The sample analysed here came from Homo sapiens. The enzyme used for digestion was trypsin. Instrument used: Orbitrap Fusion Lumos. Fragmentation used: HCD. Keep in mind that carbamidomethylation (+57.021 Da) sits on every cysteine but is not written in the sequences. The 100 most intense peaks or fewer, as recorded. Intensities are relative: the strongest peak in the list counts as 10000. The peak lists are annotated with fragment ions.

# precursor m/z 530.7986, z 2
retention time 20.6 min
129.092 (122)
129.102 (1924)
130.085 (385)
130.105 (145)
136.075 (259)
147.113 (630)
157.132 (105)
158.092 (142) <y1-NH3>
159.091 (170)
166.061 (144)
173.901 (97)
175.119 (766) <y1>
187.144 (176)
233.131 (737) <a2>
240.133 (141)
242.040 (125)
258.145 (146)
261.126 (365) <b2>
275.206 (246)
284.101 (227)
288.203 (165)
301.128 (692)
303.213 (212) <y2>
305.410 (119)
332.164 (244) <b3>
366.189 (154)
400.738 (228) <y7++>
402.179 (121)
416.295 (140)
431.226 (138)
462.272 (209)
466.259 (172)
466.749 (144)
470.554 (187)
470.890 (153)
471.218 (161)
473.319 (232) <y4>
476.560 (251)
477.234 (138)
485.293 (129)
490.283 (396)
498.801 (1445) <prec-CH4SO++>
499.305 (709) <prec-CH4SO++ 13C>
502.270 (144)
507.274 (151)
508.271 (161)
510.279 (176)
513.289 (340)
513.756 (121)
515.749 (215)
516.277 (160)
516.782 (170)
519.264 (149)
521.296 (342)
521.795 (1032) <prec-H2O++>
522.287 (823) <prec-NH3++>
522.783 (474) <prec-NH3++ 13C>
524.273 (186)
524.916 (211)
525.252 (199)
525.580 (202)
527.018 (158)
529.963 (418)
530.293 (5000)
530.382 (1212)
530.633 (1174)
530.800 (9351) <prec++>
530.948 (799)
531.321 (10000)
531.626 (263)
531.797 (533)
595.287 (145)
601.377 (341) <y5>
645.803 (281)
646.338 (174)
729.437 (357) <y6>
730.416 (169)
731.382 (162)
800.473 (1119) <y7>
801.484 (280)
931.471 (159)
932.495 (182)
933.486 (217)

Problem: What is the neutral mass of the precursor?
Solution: Computed: 1059.583 Da. Method: (m/z − 1.00728) × 2.

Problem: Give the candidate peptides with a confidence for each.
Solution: M[Oxidation]LAQQAVKR (0.99)

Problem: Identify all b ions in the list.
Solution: b2 and b3.

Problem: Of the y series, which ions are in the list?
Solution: y1, y2, y4, y5, y6 and y7.

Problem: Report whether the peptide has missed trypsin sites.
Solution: Cleavage was missed after K8, for a total of 1.

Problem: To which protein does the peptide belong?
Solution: Dolichyl-diphosphooligosaccharide--protein glycosyltransferase subunit 2 (RPN2, P04844), residues 620 to 628.